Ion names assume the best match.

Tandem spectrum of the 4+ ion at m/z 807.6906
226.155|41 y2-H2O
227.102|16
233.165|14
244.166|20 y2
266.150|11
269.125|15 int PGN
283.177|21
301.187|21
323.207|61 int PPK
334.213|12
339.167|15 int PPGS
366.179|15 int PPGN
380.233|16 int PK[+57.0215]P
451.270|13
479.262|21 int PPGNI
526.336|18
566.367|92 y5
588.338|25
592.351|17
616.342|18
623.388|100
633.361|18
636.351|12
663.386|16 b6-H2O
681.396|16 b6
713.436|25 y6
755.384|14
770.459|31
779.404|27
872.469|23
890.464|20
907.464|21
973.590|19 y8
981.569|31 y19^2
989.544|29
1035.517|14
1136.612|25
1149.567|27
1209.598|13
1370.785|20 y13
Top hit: IPK[+57.0215]PSTPPGSSC[+57.0215]PPGNILGGPSVFIFPPKPK
How sure: long shot
Competing matches: [+57.0215]-IPKPSTPPGSSC[+57.0215]PPGNILGGPSVFIFPPKPK, long shot
The peaks do not settle the modification site.

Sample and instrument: Enzyme: trypsin. Fragmentation was carried out by HCD, with Q Exactive as the instrument.